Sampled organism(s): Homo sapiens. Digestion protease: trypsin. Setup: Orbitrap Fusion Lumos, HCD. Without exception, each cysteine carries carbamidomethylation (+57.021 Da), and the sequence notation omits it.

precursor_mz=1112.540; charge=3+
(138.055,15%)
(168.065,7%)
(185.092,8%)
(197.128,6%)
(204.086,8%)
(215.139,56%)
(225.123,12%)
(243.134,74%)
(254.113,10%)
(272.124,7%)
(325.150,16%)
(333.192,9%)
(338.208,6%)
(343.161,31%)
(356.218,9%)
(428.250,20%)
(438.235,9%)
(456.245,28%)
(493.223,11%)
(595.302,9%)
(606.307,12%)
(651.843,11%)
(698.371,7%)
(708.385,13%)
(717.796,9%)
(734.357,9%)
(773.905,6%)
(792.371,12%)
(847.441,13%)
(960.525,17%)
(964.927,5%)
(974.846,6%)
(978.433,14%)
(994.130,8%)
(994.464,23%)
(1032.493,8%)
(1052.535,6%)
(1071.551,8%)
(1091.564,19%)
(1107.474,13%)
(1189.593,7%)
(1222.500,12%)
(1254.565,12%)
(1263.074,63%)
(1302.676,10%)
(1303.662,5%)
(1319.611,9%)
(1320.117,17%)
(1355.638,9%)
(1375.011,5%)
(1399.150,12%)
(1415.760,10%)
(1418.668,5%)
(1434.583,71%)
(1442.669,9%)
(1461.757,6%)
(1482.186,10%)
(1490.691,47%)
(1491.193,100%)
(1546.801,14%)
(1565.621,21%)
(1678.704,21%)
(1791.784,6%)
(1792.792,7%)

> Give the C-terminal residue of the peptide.
K, lysine.

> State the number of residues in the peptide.
The peptide is 30 residues long.

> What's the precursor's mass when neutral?
Multiplying (m/z − 1.00728) by 3 gives a neutral mass of 3334.598 Da.

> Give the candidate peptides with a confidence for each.
EIIPSSALPNGTVQHILMPDDEGEGELCWK
Certainty: secure

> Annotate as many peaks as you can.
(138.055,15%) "n/a"
(168.065,7%) "n/a"
(185.092,8%) "internal PS"
(197.128,6%) "n/a"
(204.086,8%) "n/a"
(215.139,56%) "a2"
(225.123,12%) "b2-H2O"
(243.134,74%) "b2"
(254.113,10%) "internal PSS-H2O"
(272.124,7%) "internal PSS"
(325.150,16%) "n/a"
(333.192,9%) "y2"
(338.208,6%) "b3-H2O"
(343.161,31%) "internal PSSA"
(356.218,9%) "b3"
(428.250,20%) "n/a"
(438.235,9%) "n/a"
(456.245,28%) "internal PSSAL"
(493.223,11%) "y3"
(595.302,9%) "n/a"
(606.307,12%) "y4"
(651.843,11%) "n/a"
(698.371,7%) "b7"
(708.385,13%) "n/a"
(717.796,9%) "y12(2+)"
(734.357,9%) "n/a"
(773.905,6%) "n/a"
(792.371,12%) "y6"
(847.441,13%) "n/a"
(960.525,17%) "n/a"
(964.927,5%) "y16(2+)"
(974.846,6%) "n/a"
(978.433,14%) "y8"
(994.130,8%) "y27(3+)"
(994.464,23%) "y27(3+) M+1"
(1032.493,8%) "n/a"
(1052.535,6%) "n/a"
(1071.551,8%) "n/a"
(1091.564,19%) "n/a"
(1107.474,13%) "y9"
(1189.593,7%) "n/a"
(1222.500,12%) "y10"
(1254.565,12%) "y22-NH3(2+)"
(1263.074,63%) "y22(2+)"
(1302.676,10%) "n/a"
(1303.662,5%) "n/a"
(1319.611,9%) "y23(2+)"
(1320.117,17%) "y23(2+) M+1"
(1355.638,9%) "n/a"
(1375.011,5%) "n/a"
(1399.150,12%) "n/a"
(1415.760,10%) "n/a"
(1418.668,5%) "n/a"
(1434.583,71%) "y12"
(1442.669,9%) "n/a"
(1461.757,6%) "n/a"
(1482.186,10%) "y27-NH3(2+)"
(1490.691,47%) "y27(2+)"
(1491.193,100%) "y27(2+) M+1"
(1546.801,14%) "n/a"
(1565.621,21%) "y13"
(1678.704,21%) "y14"
(1791.784,6%) "y15"
(1792.792,7%) "y15 M+1"